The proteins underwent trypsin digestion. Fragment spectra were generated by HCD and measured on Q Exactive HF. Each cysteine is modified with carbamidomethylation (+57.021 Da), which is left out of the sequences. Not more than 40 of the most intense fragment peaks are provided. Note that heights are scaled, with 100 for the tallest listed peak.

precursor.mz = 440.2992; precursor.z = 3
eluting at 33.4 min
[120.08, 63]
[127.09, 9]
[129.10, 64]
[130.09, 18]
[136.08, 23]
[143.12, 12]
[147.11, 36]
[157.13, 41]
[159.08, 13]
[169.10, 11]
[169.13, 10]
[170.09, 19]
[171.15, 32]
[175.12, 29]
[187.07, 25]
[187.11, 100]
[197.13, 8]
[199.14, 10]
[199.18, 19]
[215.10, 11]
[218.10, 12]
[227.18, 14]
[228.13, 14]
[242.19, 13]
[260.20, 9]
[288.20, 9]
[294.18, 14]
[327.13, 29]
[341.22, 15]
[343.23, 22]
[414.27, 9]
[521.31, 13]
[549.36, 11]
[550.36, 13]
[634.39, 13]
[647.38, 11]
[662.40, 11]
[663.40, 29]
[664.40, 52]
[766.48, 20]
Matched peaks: y1 +K (147.11); y3 +PV (343.23); y4 +A (414.27); y8 (766.48); b2 +VV (199.14); y1-H2O (129.10); y1-NH3 (130.09); a2 (171.15)
Top hit: VVLKLPAALAPVK (90%)
PTMs: none
Monoisotopic mass: 1317.8748 Da
Error: +0.7 ppm
Cleavages seen: 5 of 12